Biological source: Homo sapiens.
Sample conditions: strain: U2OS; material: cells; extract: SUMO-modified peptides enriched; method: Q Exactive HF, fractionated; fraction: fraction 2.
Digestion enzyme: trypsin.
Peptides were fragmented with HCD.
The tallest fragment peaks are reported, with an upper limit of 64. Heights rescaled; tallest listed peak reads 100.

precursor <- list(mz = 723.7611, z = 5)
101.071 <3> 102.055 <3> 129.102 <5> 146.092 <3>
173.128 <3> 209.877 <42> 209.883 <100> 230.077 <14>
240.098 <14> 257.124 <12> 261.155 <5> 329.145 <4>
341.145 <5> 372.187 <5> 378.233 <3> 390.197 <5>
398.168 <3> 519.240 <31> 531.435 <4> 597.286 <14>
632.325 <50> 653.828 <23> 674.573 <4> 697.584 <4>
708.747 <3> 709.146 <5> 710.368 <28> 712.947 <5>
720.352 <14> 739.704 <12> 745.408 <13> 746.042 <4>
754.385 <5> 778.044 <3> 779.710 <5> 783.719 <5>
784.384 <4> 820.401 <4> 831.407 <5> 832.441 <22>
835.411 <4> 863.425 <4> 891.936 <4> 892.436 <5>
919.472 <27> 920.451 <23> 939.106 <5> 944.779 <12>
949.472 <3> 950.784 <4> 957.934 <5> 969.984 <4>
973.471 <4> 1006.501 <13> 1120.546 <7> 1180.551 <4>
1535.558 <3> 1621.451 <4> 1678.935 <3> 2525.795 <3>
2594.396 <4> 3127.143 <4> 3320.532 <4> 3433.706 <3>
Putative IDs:
  EESKIDHLTNNRNDLISKEEQNSSSLLEENK selected as M+1	0.85
Modifications: none | Monoisotopic mass: 3612.7503 Da | Source protein: AT-rich interactive domain-containing protein 4B (ARID4B, Q4LE39) | Location: 734-764 | Species: Homo sapiens | Precursor neutral mass: 3613.769 Da (M+1 peak)
Fragment ions:
  101.07 imm Q
  102.06 a1
  129.10 y1-H2O
  261.16 y2
  372.19 y3-H2O
  390.20 y3
  519.24 y4
  632.33 y5
  745.41 y6
  832.44 y7
  919.47 y8
  1006.50 y9
  1120.55 y10